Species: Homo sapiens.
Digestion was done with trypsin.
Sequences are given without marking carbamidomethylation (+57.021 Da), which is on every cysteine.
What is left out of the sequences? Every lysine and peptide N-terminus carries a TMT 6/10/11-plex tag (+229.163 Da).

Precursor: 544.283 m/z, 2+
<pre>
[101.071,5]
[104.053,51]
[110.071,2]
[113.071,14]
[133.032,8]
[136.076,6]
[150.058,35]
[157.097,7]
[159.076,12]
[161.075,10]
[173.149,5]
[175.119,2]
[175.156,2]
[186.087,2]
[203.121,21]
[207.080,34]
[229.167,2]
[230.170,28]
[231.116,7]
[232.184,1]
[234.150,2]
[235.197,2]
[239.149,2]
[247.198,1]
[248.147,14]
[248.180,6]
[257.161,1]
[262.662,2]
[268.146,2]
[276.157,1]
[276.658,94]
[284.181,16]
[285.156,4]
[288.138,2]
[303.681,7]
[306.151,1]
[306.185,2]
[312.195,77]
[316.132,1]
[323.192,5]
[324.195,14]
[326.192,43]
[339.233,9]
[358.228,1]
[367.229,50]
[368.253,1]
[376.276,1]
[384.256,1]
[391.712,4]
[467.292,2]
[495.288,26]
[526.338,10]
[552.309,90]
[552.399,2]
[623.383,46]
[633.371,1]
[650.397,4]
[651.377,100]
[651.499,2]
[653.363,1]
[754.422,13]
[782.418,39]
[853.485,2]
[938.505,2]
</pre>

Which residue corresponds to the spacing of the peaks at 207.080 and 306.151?
Measured gap 99.071 versus residue mass 99.068: a match to valine (V).

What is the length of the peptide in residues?
The peptide is 8 residues long.

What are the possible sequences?
HQGVMVGM (99%)

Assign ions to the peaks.
* 651.377 = b4
* 552.309 = b3
* 104.053 = Imm-M
* 367.229 = b1
* 623.383 = a4
* 326.192 = b4^2
* 782.418 = b5
* 150.058 = y1
* 207.080 = y2
* 230.170 = cleaved tag
* 495.288 = b2
* 203.121 = internal VM-CO
* 754.422 = a5
* 339.233 = a1
* 157.097 = internal GV
* 231.116 = internal VM
* 101.071 = Imm-Q
* 391.712 = b5^2
* 285.156 = internal QGV
* 110.071 = Imm-H
* 467.292 = a2
* 938.505 = b7
* 288.138 = y3-H2O
* 186.087 = internal QG
* 306.151 = y3
* 633.371 = b4-H2O